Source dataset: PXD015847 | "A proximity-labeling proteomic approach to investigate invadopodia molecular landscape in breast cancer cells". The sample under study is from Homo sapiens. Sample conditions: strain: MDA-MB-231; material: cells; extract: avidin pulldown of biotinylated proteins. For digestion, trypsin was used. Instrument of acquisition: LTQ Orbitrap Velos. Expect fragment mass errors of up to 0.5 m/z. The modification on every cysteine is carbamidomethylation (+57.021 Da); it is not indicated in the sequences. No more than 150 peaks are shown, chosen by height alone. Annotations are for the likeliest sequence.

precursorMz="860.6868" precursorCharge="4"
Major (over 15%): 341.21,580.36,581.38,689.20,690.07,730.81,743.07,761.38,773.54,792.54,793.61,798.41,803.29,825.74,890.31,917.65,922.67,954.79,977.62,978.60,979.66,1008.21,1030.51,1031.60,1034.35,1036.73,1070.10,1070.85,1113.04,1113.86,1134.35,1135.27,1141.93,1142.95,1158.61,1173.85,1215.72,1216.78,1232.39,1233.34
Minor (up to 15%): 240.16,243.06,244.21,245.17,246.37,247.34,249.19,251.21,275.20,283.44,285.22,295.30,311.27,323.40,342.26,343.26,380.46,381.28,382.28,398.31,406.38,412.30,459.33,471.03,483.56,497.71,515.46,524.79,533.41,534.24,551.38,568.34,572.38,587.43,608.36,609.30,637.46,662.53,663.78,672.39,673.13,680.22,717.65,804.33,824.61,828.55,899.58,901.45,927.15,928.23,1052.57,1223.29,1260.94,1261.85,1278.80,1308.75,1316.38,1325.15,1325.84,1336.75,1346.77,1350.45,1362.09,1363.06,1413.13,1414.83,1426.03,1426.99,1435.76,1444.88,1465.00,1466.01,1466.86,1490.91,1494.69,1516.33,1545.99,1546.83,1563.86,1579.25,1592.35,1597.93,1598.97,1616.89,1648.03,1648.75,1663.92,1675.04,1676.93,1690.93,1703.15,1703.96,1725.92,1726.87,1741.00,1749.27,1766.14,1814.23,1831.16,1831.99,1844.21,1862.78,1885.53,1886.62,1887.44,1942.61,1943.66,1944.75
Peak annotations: 341.21 [y3 +PPK], 412.30 [y4 +A], 580.36 [y6 +PA], 792.54 [y8 +PD], 977.62 [y10 +GK], 587.43 [y12^2 +PV], 1465.00 [y14 +YQ], 922.67 [y17^2 +Q(deam)HI], 1008.21 [y19^2 +GN], 1113.04 [y21^2 +PI], 1141.93 [y22^2 +G], 761.38 [y22^3], 928.23 [y27^3], 773.54 [b7], 917.65 [b9 +GS], 459.33 [b9^2], 1030.51 [b10 +L], 1158.61 [b11 +Q], 1215.72 [b12 +G], 608.36 [b12^2], 1725.92 [b17], 1070.10 [b20^2 +HIY], 1134.35 [b21^2 +Q], 1232.39 [b23^2 +PV], 1260.94 [b24^2 +G], 1598.97 [b31^2], 899.58 [b9-18], 1223.29 [b23-18^2], 979.66 [y18^2 or b19-18^2], 1173.85 [y12 or b22-18^2], 581.38 [y6 iso1], 793.61 [y8 iso1], 978.60 [y10 iso1], 1031.60 [b10 iso1], 1216.78 [b12 iso1], 1726.87 [b17 iso1]
Matches:
* GSIDREDGSLQGPIGNQ(deam)HIYQPVGKPDPAAPPK [55%]
* GSIDREDGSLQGPIGN(deam)QHIYQPVGKPDPAAPPK [35%]
* GSIDREDGSLQGPIGNQHIYQ(deam)PVGKPDPAAPPK [10%]
Localization is not certain.
Taxon: Homo sapiens